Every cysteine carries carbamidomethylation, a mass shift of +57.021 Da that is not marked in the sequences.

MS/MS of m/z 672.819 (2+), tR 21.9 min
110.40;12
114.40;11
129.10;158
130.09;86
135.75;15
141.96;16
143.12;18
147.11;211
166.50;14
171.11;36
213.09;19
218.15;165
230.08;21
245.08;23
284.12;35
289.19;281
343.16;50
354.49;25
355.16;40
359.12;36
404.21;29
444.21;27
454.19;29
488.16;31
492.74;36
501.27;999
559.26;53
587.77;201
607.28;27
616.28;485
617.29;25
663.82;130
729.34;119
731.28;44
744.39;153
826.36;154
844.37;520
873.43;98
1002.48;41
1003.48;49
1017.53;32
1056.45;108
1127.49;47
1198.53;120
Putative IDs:
#1 LGGDEEKDPDAAK [99%]
PTMs: none; Chemical formula: C55H89N15O24; Calculated monoisotopic mass: 1343.6205 Da; Explained intensity: 94%; Taxon: Homo sapiens; Residues whose order the peaks leave open: none
Peak identities:
129.10 → y1-H2O
130.09 → y1-NH3
143.12 → a2
147.11 → y1
171.11 → b2
213.09 → internal DP
218.15 → y2
230.08 → internal GGD
245.08 → internal DE
284.12 → internal PDA
289.19 → y3
343.16 → b4
355.16 → internal PDAA
359.12 → internal GGDE
404.21 → y4
492.74 → y9-H2O(2+)
501.27 → y5
559.26 → y10(2+)
587.77 → y11(2+)
607.28 → y12-H2O(2+)
616.28 → y12(2+)
663.82 → precursor-H2O(2+)
729.34 → b7
744.39 → y7
826.36 → b8-H2O
844.37 → b8
873.43 → y8
1002.48 → y9
1003.48 → y9+i
1056.45 → b10
1127.49 → b11
1198.53 → b12

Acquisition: Organism(s): Homo sapiens. The technique used to fragment the peptides was HCD.